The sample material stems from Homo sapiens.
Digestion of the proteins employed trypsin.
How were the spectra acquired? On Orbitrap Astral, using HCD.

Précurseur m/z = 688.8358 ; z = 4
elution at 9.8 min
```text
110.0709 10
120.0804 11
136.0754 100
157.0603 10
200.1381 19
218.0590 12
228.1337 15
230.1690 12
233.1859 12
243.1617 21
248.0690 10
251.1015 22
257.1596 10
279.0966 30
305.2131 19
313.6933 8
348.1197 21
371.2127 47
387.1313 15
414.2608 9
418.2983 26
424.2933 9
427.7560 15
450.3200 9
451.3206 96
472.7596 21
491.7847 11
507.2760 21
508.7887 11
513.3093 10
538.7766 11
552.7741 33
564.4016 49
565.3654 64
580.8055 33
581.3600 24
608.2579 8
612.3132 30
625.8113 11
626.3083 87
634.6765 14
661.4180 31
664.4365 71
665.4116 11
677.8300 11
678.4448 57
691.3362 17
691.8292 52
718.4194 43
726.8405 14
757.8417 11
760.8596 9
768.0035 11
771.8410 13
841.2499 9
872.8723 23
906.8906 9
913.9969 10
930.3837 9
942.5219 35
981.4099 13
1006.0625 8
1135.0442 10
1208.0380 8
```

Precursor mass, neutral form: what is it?
Result 2751.314 Da; calc: (m/z − 1.00728) × 4.

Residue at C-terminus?
It is lysine (K).

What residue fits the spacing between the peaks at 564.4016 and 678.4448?
The peaks are 114.0432 apart, matching asparagine (N) with residue mass 114.0429.

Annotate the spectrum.
m/z 451.32: y1+
m/z 564.40: y2+
m/z 678.44: y3+
m/z 418.30: b1+
m/z 581.36: b2+
m/z 718.42: b3+
m/z 472.76: b5++
m/z 552.77: b6++
m/z 626.31: b7++
m/z 691.83: b8++
m/z 771.84: b9++
m/z 872.87: b11++
m/z 661.42: y3-NH3+
m/z 200.14: int(LN-CO)
m/z 218.06: int(C[Carbamidomethyl]G)
m/z 228.13: int(LN)
m/z 248.07: int(C[Carbamidomethyl]S)
m/z 387.13: int(PEC[Carbamidomethyl])
m/z 110.07: immonium H
m/z 120.08: immonium F
m/z 136.08: immonium Y
m/z 305.21: cleaved tag

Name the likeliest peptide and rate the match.
[TMTpro]-LYHPEC[Carbamidomethyl]FMC[Carbamidomethyl]SDC[Carbamidomethyl]GLNLK[TMTpro], 99%

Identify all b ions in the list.
b1, b2, b3, b5, b6, b7, b8, b9 and b11.

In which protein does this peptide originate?
PDZ and LIM domain protein 4 (PDLIM4, P50479), residues 273 to 289.

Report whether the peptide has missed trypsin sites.
None.

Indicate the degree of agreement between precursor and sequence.
Theoretical m/z 688.8357; mass error +0.1 ppm.